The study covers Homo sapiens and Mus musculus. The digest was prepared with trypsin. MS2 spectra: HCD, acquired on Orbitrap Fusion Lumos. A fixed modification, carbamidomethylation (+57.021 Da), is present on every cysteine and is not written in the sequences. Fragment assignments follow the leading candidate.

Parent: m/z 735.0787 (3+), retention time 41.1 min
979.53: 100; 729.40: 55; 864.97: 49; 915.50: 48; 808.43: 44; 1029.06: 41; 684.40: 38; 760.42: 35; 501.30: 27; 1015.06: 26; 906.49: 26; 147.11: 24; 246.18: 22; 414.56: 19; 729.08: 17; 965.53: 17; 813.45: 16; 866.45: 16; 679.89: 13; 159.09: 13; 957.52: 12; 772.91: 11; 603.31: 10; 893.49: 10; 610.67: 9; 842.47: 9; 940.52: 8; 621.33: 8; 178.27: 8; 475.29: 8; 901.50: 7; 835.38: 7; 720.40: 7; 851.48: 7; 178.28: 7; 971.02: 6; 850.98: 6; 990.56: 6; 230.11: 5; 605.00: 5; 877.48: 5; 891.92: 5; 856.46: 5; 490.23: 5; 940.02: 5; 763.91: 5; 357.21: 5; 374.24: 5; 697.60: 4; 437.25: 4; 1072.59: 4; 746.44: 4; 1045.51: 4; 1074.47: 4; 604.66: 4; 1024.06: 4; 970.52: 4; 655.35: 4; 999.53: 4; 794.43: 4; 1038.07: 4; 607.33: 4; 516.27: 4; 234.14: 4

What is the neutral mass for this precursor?
The value is 2202.214 Da, the product of (m/z − 1.00728) and 3.

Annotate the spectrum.
147.11 -> y1, 246.18 -> y2, 374.24 -> y3, 475.29 -> y4, 746.44 -> y7, 877.48 -> y8, 990.56 -> y9, 760.42 -> y14^2, 1024.06 -> y19^2, 684.40 -> b6, 842.47 -> b8, 607.33 -> b11^2, 729.40 -> b13^2, 772.91 -> b14^2, 808.43 -> b15^2, 864.97 -> b16^2, 915.50 -> b17^2, 979.53 -> b18^2, 1029.06 -> b19^2, 357.21 -> y3-NH3, 1015.06 -> y19-H2O^2, 763.91 -> b14-H2O^2, 856.46 -> b16-NH3^2, 906.49 -> b17-H2O^2, 970.52 -> b18-H2O^2, 971.02 -> b18-NH3^2, 729.08 -> parent-H2O^3, 230.11 -> internal-TQ

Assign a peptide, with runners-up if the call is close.
1. RIVSLDSANTRLMSALTQVK | 99%

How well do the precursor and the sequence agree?
A theoretical m/z of 735.0791 puts the error at -0.5 ppm.

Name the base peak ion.
m/z 979.53, ion b18^2, the first 18 residues (RIVSLDSANTRLMSALTQ), charge 2+.

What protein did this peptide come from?
Ras GTPase-activating protein nGAP (RASAL2, Q9UJF2, Homo sapiens), residues 1088 to 1107 (shared; other genes: 1).

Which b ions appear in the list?
b6, b8, b11, b13, b14, b15, b16, b17, b18 and b19.